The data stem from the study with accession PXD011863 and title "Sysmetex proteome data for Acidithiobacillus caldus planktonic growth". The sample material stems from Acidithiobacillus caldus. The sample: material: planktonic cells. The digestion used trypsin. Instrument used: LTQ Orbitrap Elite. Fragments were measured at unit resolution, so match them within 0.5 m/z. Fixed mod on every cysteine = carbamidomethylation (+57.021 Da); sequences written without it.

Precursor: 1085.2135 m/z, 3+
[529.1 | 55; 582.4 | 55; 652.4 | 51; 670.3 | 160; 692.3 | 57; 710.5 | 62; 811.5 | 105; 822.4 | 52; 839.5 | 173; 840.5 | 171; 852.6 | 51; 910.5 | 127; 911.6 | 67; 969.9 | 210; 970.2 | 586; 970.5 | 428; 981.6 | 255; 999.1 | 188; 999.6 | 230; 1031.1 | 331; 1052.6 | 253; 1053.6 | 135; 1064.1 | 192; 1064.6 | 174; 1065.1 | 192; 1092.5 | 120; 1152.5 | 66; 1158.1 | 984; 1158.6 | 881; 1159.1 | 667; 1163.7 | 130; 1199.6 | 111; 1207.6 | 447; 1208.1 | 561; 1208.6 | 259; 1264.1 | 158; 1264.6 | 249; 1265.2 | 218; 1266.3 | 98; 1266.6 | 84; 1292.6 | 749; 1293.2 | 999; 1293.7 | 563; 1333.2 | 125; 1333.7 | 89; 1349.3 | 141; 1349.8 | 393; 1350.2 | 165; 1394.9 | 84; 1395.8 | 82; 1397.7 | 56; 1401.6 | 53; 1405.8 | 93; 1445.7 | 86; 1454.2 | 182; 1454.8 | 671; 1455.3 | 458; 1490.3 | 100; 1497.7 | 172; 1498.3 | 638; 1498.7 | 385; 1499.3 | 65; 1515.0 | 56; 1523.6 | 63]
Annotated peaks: 839.5 is y7 | 910.5 is y8 +A | 981.6 is y9 +A | 1052.6 is y10 +A | 1394.9 is y13 +TLQ | 1523.6 is y14 +E | 1064.1 is y19(2+) | 1158.1 is y21(2+) +MG | 1207.6 is y22(2+) +V | 1292.6 is y24(2+) +GL | 1349.3 is y25(2+) +L | 1405.8 is y26(2+) +L | 1454.2 is y27(2+) +P | 970.2 is y27(3+) | 999.1 is y28(3+) +S | 670.3 is b6 | 1397.7 is b26(2+) | 692.3 is y6-18 | 652.4 is b6-18 | 1401.6 is a14 | 1092.5 is y20(2+) or b20-18(2+) | 1163.7 is b22-18(2+) or y11-17 | 1497.7 is b28(2+) or y28(2+) | 911.6 is y8 isotope | 1053.6 is y10 isotope | 1395.8 is y13 isotope
Possible peptides:
1. MQSPLLGLVMGSQSDWETLQAAAEHLEALK (0.99)
Modifications: none
Elemental formula: C142H229N37O46S2
Monoisotopic mass: 3252.6159 Da
Bond coverage: 15 of 29
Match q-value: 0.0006
From protein: N5-carboxyaminoimidazole ribonucleotide mutase (purE, A0A1E7YIJ5)
Organism: Acidithiobacillus caldus
Precursor neutral mass: 3252.619 Da
Order taken from the database: M1-Q2, G7-L8, M10-G11, S12-W16, T18-Q20, E24-L26, E27-K30